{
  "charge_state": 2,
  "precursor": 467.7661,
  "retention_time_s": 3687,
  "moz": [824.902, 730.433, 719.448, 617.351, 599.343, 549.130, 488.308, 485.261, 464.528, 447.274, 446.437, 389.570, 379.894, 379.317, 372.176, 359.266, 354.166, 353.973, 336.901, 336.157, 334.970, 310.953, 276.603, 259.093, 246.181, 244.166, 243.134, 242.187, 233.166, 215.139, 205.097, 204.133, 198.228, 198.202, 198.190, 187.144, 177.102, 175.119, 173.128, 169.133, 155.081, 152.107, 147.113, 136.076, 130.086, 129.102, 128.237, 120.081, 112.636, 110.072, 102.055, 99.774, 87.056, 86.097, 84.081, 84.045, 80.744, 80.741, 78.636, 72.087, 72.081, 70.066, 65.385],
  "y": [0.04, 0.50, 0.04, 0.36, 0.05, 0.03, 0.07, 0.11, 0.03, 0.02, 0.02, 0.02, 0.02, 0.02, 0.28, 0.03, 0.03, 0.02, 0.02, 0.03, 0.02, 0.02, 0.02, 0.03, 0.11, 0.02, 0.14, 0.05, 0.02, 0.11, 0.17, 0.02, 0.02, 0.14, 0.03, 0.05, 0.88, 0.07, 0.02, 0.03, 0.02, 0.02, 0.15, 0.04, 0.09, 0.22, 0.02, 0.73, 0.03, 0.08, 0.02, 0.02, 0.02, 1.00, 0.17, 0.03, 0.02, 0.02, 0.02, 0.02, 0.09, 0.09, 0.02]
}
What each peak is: 147.113 = y1+ +K, 246.181 = y2+ +V, 359.266 = y3+ +L, 488.308 = y4+ +E, 617.351 = y5+ +E, 730.433 = y6+ +L, 205.097 = b2+ +GF, 129.102 = y1-H2O+, 130.086 = y1-NH3+, 599.343 = y5-H2O+, 177.102 = a2+, 215.139 = int. LE-CO, 243.134 = int. LE, 259.093 = int. EE, 354.166 = int. LEE-H2O, 372.176 = int. LEE, 485.261 = int. LEEL, 72.081 = V immonium, 84.045 = E-H2O immonium, 84.081 = K-NH3 immonium, 86.097 = L/I immonium, 102.055 = E immonium, 120.081 = F immonium
ID: GFLEELVK
Chance of being right: 0.99
Mods: none; Calculated mass: 933.5171 Da; Bond coverage: 6 of 7; Precursor neutral mass: 933.518 Da

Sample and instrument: Origin (species): Schistosoma mansoni. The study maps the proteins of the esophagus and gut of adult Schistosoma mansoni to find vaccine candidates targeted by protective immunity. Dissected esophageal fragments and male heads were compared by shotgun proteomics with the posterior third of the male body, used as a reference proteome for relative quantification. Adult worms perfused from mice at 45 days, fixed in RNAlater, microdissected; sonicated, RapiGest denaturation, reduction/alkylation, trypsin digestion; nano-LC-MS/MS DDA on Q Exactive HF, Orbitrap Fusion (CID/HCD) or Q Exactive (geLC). Recorded for this sample: material: esophageal fragment; time: adult, 45 days after mouse infection. Protease for the digest: trypsin.